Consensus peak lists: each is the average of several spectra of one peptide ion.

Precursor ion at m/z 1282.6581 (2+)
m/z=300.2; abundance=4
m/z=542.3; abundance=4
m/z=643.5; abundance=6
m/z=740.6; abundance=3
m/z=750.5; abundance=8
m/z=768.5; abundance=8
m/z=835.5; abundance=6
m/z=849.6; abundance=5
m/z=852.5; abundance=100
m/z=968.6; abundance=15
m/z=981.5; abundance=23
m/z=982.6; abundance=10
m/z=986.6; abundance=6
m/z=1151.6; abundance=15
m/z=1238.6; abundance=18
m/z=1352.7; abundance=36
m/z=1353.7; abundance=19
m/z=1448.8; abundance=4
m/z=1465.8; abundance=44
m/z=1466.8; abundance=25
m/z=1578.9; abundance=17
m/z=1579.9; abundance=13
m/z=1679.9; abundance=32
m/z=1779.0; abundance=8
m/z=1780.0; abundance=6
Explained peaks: 852.5 is y7, 1465.8 is y13, 1352.7 is y12, 1679.9 is y15, 1466.8 is y13 M+1, 981.5 is y8, 1353.7 is y12 M+1, 1238.6 is y11, 1578.9 is y14, 1151.6 is y10, 968.6 is b9-H2O, 1579.9 is y14 M+1, 982.6 is y8 M+1, 768.5 is b7-H2O, 1779.0 is y16, 835.5 is y7-NH3, 986.6 is b9, 1780.0 is y16 M+1, 1448.8 is y13-NH3
Candidate: LLLEDTTVTIINSVAEPNSSEYR
Assignment confidence: 0.90
Close rivals: n/a
PTMs: none
Elemental formula: C111H182N28O41
Monoisotopic mass: 2563.3017 Da
Explained intensity: 93%
Cleavages seen: 9 of 22
Order not shown by the fragments: L1-T7, V14-A15, P17-R23

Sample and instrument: Sample from Zea mays. The fragments were produced by HCD. Fragment masses are of low resolution, good to about 0.5 m/z.